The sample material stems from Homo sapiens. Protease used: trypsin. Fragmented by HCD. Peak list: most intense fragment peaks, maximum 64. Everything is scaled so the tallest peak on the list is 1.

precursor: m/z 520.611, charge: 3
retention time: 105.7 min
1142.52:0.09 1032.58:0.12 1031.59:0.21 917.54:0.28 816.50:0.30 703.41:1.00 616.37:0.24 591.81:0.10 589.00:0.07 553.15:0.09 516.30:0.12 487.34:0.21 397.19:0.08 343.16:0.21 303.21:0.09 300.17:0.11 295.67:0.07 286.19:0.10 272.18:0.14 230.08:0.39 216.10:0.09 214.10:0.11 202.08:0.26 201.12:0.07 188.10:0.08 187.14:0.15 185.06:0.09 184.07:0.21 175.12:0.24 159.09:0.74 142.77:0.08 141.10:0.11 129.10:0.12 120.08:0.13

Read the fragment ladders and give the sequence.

Precursor record: m/z 520.611 | charge 3+ | neutral mass 1558.811 Da.

y fragments, read from the C-terminus, starting with one water and one proton (19.018):
y1 175.12: +156.10 = R
y2 303.21: +128.09 = K
y4 487.34: +184.13 = tentatively A + L/I, order unknown
y5 616.37: +129.03 = E
y6 703.41: +87.04 = S
y7 816.50: +113.09 = L/I
y8 917.54: +101.04 = T
y9 1031.59: +114.05 = N
MH+ exceeds the last y ion by 528.23, corresponding to an unresolved gap

For the b series, read from the N-terminus and start from a proton (1.007):
b2 230.08: +229.07 = tentatively D + N, order unknown
b3 343.16: +113.08 = L/I

Given the precursor mass, the b ion at 343.16 and the y ion at 1031.59 break bonds that are 186.08 apart: W

Partial sequence: [gap 229.07]LWNTLSE[gap 184.13]KR. I and L are not distinguished.

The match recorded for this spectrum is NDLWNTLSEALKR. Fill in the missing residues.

The gap of 229.07 is ND, calculated 229.070.
The gap of 184.13 is AL, calculated 184.121.
Calculated mass 1558.810 Da; observed 1558.811 Da.

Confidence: 0.99
What each peak is: 159.09 -> W immonium; 175.12 -> y1; 188.10 -> internal-NT-CO; 201.12 -> internal-LS; 202.08 -> a2; 216.10 -> internal-NT; 230.08 -> b2; 272.18 -> internal-LW-CO; 300.17 -> internal-LW; 303.21 -> y2; 343.16 -> b3; 487.34 -> y4; 516.30 -> y9(2+); 616.37 -> y5; 703.41 -> y6; 816.50 -> y7; 917.54 -> y8; 1031.59 -> y9